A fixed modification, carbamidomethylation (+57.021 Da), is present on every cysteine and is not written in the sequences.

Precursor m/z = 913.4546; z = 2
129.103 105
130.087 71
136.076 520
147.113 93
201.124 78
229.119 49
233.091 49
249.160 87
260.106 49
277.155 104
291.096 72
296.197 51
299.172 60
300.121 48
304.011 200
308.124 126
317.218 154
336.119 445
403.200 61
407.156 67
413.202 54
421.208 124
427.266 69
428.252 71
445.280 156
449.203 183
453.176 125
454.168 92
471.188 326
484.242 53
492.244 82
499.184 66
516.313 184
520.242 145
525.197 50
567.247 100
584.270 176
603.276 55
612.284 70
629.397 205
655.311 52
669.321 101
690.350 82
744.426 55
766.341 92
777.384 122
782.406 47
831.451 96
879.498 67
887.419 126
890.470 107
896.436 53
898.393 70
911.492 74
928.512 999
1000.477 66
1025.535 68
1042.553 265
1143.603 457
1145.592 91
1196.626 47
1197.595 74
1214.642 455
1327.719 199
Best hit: YN(deam)GYLATNPSDLAQGIK (98%)
Mods: deamidation on N2 | Elemental formula: C81H124N20O28 | Precursor error: +2.9 ppm | Neutral mass: 1824.895 Da
Peaks accounted for: 147.113 [y1 +K] | 317.218 [y3 +GI] | 445.280 [y4 +Q] | 516.313 [y5 +A] | 629.397 [y6 +L] | 744.426 [y7 +D] | 831.451 [y8 +S] | 928.512 [y9 +P] | 1042.553 [y10 +N] | 1143.603 [y11 +T] | 1214.642 [y12 +A] | 1327.719 [y13 +L] | 336.119 [b3 +YN(deam)G] | 499.184 [b4 +Y] | 898.393 [b8] | 129.103 [y1-H2O] | 130.087 [y1-NH3] | 427.266 [y4-H2O] | 428.252 [y4-NH3] | 911.492 [y9-NH3] | 1025.535 [y10-NH3] | 1196.626 [y12-H2O] | 766.341 [b7-H2O] | 308.124 [a3] | 471.188 [a4] | 201.124 [internal DL-CO] | 229.119 [internal DL] | 249.160 [internal YL-CO] | 277.155 [internal YL] | 299.172 [internal QGI] | 300.121 [internal PSD] | 413.202 [internal PSDL] | 449.203 [internal N(deam)GYL] | 484.242 [internal PSDLA] | 136.076 [Imm-Y]

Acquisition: Origin (species): Helicobacter cinaedi CCUG 18818 = ATCC BAA-847. Sample details: strain: ATCC BAA-847. Proteins were cut into peptides with trypsin. Instrument of acquisition: Q Exactive HF.